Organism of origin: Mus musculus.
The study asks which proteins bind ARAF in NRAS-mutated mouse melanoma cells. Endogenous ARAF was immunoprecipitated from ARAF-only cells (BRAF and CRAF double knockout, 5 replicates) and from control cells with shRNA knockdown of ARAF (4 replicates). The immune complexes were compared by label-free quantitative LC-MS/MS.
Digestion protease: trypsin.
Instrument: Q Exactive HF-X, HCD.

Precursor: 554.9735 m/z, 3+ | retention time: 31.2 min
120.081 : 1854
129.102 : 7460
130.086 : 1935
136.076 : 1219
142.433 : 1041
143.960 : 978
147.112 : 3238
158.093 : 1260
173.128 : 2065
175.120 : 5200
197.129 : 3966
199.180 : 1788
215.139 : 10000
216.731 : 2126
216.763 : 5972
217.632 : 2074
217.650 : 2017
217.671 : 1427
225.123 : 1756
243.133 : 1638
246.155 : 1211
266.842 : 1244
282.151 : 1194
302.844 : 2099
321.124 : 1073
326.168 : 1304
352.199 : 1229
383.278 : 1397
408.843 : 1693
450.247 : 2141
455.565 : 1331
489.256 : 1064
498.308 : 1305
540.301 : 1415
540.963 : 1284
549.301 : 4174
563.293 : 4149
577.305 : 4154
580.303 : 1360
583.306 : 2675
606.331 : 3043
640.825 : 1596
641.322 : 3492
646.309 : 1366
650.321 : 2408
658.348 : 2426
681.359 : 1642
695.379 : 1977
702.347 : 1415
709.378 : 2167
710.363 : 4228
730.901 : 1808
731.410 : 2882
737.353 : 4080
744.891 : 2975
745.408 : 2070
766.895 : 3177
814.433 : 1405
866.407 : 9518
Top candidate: ILRDTSGASRGVGFAR (strong)
Modifications: none
Formula: C70H119N25O22
Precursor error: +1.5 ppm
Matched intensity: 29%
Backbone bonds with an ion: 7 of 15
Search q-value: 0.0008
Protein match: RNA-binding motif, single-stranded-interacting protein 2 (Rbms2, Q8VC70)
Residues: 168-183
Organism: Mus musculus
Residues the ladder does not order: I1-R3, T5-A8, S9-R10, G11-V12, G13-F14
Fragment matches:
imm(F)	120.08
y1-NH3+	158.09
y1+	175.12
a2+	199.18
y2+	246.16
b3+	383.28
y4+	450.25
b4+	498.31
parent-NH3+++	549.30
y12++	583.31
y6+	606.33
y13++	640.83
b14++	709.38
y14-NH3++	710.36
b15++	744.89
y7-NH3+	745.41
y15-NH3++	766.90
b8+	814.43